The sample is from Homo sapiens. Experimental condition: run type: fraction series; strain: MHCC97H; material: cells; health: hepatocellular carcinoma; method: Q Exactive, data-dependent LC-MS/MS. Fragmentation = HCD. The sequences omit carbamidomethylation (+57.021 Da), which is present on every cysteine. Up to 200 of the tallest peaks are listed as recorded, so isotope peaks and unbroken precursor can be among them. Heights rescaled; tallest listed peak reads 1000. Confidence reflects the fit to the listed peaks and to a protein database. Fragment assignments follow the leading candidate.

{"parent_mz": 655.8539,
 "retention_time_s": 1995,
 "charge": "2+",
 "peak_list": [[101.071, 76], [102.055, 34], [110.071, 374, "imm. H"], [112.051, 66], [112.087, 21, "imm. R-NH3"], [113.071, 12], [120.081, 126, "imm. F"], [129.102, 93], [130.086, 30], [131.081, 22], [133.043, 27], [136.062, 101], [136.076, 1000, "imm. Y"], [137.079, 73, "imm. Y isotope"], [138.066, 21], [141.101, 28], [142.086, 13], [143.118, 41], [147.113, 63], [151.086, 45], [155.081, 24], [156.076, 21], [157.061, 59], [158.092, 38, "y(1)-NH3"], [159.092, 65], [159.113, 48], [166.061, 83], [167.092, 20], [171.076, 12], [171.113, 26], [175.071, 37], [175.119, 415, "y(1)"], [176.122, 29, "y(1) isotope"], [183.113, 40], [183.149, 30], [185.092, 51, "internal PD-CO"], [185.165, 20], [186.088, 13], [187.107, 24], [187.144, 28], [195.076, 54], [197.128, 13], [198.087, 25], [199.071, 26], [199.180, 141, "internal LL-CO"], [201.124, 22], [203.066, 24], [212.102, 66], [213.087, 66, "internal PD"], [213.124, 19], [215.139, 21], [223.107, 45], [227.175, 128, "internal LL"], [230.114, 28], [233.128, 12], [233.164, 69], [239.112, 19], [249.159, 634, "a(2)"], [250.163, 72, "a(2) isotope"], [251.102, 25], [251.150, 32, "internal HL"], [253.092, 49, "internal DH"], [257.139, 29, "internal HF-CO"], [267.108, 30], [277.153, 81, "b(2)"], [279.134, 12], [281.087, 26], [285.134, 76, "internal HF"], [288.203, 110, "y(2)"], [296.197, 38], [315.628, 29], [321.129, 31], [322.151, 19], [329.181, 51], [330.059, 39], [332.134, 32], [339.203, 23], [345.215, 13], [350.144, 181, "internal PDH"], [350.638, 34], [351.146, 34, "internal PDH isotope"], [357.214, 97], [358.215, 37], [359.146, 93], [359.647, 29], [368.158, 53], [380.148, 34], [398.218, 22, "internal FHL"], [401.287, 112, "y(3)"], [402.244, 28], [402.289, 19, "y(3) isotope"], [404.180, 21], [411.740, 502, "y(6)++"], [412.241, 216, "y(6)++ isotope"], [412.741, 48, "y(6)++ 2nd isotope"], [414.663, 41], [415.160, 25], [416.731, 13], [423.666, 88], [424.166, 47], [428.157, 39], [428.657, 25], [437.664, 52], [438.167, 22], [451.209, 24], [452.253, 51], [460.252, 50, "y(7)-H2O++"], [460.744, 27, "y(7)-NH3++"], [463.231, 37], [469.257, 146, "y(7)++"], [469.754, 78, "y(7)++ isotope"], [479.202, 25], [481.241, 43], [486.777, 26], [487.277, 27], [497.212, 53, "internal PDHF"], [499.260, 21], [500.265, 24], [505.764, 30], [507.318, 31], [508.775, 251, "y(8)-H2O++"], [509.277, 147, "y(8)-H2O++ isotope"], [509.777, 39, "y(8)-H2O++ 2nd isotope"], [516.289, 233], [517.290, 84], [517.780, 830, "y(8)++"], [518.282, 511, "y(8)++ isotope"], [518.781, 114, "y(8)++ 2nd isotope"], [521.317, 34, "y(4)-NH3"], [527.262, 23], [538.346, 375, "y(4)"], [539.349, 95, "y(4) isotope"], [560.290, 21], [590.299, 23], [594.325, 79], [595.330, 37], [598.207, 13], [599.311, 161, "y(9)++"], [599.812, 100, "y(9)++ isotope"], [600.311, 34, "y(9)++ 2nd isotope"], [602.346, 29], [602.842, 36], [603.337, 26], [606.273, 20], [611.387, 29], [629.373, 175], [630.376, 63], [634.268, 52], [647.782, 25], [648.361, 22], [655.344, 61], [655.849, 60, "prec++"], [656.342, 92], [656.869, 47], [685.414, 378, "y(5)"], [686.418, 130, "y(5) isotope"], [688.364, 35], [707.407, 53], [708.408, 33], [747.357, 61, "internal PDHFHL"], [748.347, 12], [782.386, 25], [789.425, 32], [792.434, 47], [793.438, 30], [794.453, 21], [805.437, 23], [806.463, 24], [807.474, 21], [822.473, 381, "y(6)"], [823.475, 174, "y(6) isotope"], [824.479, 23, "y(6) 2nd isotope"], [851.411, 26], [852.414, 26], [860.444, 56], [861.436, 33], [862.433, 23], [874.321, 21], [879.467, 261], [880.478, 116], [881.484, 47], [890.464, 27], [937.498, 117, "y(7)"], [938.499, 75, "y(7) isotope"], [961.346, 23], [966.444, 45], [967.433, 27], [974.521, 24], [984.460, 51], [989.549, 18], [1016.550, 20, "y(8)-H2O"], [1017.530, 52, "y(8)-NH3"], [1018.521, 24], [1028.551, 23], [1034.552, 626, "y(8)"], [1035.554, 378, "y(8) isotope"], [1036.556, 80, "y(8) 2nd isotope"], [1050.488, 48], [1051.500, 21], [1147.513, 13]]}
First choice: LYPDHFHLLR (confidence 99%)
Molecular formula: C63H91N17O14; Monoisotopic mass: 1309.6931 Da; Precursor error: +0.1 ppm; Share of listed intensity explained: 65%; Source protein: Serine/threonine-protein phosphatase 5 (PPP5C, P53041); Organism: Homo sapiens; Measured neutral mass: 1309.693 Da; Residues the ladder does not order: none